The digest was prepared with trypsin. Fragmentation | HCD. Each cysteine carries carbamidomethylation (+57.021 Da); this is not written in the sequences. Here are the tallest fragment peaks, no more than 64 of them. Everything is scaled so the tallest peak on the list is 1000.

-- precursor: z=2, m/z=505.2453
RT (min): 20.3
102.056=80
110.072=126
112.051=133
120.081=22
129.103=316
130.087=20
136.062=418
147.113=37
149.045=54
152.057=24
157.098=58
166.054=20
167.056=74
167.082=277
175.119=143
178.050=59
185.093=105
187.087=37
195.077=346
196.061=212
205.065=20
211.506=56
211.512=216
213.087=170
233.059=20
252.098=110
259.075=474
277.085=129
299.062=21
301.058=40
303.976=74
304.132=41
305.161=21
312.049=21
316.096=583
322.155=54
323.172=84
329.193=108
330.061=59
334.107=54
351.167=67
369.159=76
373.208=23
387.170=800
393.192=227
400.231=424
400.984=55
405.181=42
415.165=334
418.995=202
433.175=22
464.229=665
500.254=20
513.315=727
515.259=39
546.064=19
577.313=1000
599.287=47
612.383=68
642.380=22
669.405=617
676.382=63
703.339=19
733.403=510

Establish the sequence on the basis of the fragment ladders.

A neutral mass of 1008.476 Da follows from the precursor at m/z 505.2453 with charge 2+.

Series: y; read from: C-terminus; start: water plus a proton (19.018):
y1 175.119: +156.101 = R
y2 322.155: +147.036 = M(+15.99)
y3 393.192: +71.037 = A
y4 464.229: +71.037 = A
y5 577.313: +113.084 = L/I
y6 676.382: +99.069 = V
y7 733.403: +57.021 = G
Last y -> MH+ (whole peptide): 276.08 = maybe E + M(+15.99); order not shown

b ladder from the N-terminus, baseline proton = 1.007:
b2 277.085: +276.078 = maybe E + M(+15.99); order not shown
b3 334.107: +57.022 = G
b4 433.175: +99.068 = V

From these steps alone: [276.078]GVLAAM[+15.9949]R. L = Leu or Ile.

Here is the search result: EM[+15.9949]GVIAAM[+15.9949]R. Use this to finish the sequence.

276.078 Da is EM[+15.9949], whose residues add up to 276.078.
Peptide mass: 1008.473 Da (calculated).

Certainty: 0.99
Annotated peaks: 102.056: a1 | 175.119: y1 | 213.087: b2-CH4SO | 259.075: b2-H2O | 277.085: b2 | 304.132: M[+15.9949]GV internal | 316.096: b3-H2O | 322.155: y2 | 329.193: y3-CH4SO | 334.107: b3 | 393.192: y3 | 400.231: y4-CH4SO | 405.181: a4 | 415.165: b4-H2O | 433.175: b4 | 464.229: y4 | 513.315: y5-CH4SO | 577.313: y5 | 599.287: b6-H2O | 612.383: y6-CH4SO | 669.405: y7-CH4SO | 676.382: y6 | 733.403: y7